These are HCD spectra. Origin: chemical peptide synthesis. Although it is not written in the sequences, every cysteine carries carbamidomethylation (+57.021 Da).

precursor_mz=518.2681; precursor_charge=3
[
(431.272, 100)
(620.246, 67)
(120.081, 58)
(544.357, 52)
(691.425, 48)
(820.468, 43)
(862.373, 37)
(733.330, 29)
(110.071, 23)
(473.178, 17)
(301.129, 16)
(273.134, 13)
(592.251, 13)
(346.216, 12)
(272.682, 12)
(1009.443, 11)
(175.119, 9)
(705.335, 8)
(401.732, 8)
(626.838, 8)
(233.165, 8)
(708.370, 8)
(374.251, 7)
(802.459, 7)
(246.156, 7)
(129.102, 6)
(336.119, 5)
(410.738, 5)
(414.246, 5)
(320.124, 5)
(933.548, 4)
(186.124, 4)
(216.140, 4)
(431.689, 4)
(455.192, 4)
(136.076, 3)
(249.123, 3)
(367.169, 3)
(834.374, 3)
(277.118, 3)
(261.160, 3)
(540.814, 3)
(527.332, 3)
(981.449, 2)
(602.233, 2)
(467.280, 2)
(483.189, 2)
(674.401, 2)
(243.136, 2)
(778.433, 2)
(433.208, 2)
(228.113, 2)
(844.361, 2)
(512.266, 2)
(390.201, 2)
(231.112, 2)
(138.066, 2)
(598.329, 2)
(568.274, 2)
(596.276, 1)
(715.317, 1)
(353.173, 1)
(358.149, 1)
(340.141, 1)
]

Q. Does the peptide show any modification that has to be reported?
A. No, nothing to report.

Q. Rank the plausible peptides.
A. {"HYGDFIEFLGKAR": "very high, 99%"}

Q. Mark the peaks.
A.
imm. H 110.071
imm. F 120.081
imm. Y 136.076
y1 175.119
internal GK 186.124
y4++ 216.140
internal FI-CO 233.165
internal IE 243.136
y2 246.156
internal EF-CO 249.123
internal FI 261.160
y5++ 272.682
a2 273.134
internal EF 277.118
b2 301.129
internal GDF 320.124
internal YGD 336.119
b3-H2O 340.141
y6++ 346.216
b3 358.149
b6++ 367.169
y3 374.251
internal FIE 390.201
y7-H2O++ 401.732
y7++ 410.738
y4-NH3 414.246
y4 431.272
b7++ 431.689
internal GDFI 433.208
y8++ 467.280
b4 473.178
internal YGDF 483.189
p-H2O+++ 512.266
y5-NH3 527.332
y9++ 540.814
y5 544.357
a5 592.251
y10++ 598.329
b5-H2O 602.233
b5 620.246
y11++ 626.838
y6-NH3 674.401
y6 691.425
a6 705.335
y12++ 708.370
b6-H2O 715.317
b6 733.330
y7-H2O 802.459
y7 820.468
a7 834.374
b7-H2O 844.361
b7 862.373
y8 933.548
a8 981.449
b8 1009.443

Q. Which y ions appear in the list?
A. y1, y2, y3, y4, y5, y6, y7, y8, y9, y10, y11 and y12.

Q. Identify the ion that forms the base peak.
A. m/z 431.272 is y4: the last 4 residues (GKAR), charge 1+.

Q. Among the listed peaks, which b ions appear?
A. b2, b3, b4, b5, b6, b7 and b8.

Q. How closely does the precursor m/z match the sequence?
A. That is an error of -0.6 ppm, since the calculated m/z is 518.2684.